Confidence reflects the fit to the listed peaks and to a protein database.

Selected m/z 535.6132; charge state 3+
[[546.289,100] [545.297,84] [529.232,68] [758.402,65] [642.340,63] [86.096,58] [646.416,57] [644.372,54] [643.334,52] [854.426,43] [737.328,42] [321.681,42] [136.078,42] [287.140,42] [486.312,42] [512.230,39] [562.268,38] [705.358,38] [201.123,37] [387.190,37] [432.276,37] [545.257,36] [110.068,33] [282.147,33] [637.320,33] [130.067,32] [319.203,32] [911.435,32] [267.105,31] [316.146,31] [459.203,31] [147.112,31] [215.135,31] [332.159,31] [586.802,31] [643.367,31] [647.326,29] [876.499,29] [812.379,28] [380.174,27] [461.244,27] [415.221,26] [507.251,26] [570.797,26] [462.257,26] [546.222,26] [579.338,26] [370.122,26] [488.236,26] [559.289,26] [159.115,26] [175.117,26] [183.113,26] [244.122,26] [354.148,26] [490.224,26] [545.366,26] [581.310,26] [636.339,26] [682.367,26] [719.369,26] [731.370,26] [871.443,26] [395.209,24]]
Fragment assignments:
y1	147.112
y3	319.203
y4	432.276
y5	545.366
y6	646.416
y8	876.499
b3	316.146
b4	415.221
y11-H2O²⁺	586.802
y12-H2O²⁺	636.339
b8-H2O	812.379
a2	159.115
Imm-L/I	86.096
Peptide: SVEVQGETETIIATK (confidence 99%)
Modified residues: none
Chemical formula: C68H117N17O27
Calculated monoisotopic mass: 1603.8305 Da
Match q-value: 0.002
Protein match: General vesicular transport factor p115 (USO1, O60763)
Protein's organism: Homo sapiens
Measured neutral mass: 1603.818 Da

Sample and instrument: Biological source: Homo sapiens. Conditions of this sample: strain: 201B7 induced pluripotent stem cell line (passage 32); material: cell lysate tryptic digest. Proteins were proteolysed with trypsin. The mass spectrometer was TripleTOF 5600.